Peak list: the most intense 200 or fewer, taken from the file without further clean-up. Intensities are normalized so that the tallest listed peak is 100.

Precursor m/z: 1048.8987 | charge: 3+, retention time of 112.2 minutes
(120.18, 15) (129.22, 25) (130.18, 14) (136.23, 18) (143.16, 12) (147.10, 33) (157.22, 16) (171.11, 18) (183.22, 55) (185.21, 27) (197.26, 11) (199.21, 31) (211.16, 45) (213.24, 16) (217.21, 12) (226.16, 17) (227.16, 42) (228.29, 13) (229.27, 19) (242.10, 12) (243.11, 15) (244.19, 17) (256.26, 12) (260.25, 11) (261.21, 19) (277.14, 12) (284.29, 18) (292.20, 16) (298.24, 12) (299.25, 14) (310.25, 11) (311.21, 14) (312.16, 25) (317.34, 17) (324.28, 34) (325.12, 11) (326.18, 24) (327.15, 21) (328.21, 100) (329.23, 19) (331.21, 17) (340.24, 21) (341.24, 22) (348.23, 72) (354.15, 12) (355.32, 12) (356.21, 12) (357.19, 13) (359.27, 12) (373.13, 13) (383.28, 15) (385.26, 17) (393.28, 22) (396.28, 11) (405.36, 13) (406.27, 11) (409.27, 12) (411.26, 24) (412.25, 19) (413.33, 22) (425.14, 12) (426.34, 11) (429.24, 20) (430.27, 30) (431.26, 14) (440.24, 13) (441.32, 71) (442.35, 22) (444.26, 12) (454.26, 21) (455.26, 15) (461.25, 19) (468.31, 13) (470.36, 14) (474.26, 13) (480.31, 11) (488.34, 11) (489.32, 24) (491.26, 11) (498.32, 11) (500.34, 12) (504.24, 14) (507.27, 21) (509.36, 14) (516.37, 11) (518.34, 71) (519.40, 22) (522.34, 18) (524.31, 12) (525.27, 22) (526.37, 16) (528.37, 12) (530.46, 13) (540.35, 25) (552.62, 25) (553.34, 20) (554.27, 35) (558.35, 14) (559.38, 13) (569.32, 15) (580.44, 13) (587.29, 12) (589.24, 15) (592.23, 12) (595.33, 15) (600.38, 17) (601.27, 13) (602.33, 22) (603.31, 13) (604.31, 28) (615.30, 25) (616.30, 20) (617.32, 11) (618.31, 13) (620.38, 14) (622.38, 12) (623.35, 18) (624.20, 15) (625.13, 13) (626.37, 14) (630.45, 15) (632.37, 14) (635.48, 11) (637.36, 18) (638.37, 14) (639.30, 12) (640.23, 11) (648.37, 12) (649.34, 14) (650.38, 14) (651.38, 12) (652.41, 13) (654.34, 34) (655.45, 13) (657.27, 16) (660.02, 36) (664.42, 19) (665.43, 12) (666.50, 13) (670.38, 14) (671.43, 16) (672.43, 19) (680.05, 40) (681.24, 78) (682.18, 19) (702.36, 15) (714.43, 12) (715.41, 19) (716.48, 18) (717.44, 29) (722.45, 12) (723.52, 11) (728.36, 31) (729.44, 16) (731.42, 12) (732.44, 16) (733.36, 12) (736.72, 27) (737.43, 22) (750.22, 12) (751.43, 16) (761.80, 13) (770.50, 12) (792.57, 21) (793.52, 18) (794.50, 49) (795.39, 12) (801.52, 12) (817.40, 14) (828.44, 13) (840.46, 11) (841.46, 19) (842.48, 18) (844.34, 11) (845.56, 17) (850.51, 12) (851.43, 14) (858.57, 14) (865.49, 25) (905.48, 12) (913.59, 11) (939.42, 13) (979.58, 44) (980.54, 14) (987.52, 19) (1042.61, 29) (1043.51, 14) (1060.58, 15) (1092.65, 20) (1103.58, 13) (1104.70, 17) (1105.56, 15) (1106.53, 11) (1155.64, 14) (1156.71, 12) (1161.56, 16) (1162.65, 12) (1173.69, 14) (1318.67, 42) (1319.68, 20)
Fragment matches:
* 147.10 = y1 +K
* 261.21 = y2 +N
* 348.23 = y3 +S
* 461.25 = y4 +I
* 518.34 = y5 +G
* 681.24 = y6 +Y
* 794.50 = y7 +L
* 865.49 = y8 +A
* 979.58 = y9 +N
* 1092.65 = y10 +I
* 1318.67 = y12 +PE
* 660.02 = y12 2+
* 328.21 = b3 +IDV
* 441.32 = b4 +L
* 554.27 = b5 +L
* 717.44 = b6 +Y
* 845.56 = b7 +Q
* 1060.58 = b9 +NT
* 1173.69 = b10 +I
* 792.57 = b14 2+
* 211.16 = b2-H2O
* 1155.64 = b10-H2O
* 442.35 = b4 13C
* 519.40 = y5 13C
* 682.18 = y6 13C
* 795.39 = y7 13C
* 980.54 = y9 13C
* 1156.71 = b10-H2O 13C
* 1319.68 = y12 13C
Plausible peptides:
  IDVLLYQNTIPILSENPEINALYGISNK - 99%
Elemental formula: C143H230N34O45; Calculated mass: 3143.6754 Da; Cleavages seen: 19 of 27; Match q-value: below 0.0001; Neutral mass: 3143.674 Da; Order not fixed by the main ion series: I1-V3, N8-T9, P11-S14, E15-N16, P17-E18

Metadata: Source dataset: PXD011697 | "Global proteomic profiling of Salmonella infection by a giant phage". The specimen is from Salmonella phage SPN3US. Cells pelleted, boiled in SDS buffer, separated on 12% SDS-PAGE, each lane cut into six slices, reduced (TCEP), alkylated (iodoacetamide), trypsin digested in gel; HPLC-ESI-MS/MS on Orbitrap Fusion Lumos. Conditions of this sample: material: cells; medium: M9CA medium with glucose. The sample was digested using trypsin. Instrument of acquisition: Orbitrap Fusion Lumos. Fragment masses are of low resolution, good to about 0.5 m/z.